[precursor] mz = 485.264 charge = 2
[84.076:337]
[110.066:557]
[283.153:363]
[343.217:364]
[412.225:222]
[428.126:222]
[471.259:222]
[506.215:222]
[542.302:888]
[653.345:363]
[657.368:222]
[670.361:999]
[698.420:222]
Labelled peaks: y6 = 670.361, y5 = 542.302, y6-NH3 = 653.345, y4 = 471.259
Proposed sequence: LWQAQAPR
Estimated probability: 0.90
PTMs: none
Formula: C44H68N14O11
Theoretical neutral mass: 968.5192 Da
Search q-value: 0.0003
From protein: Antilisterial bacteriocin subtilosin biosynthesis protein AlbA (albA, P71011)
Organism: Bacillus subtilis

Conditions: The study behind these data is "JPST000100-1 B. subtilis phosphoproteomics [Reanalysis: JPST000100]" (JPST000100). The sample was taken from Bacillus subtilis. Proteins were digested with trypsin. The mass spectrometer was TripleTOF 5600.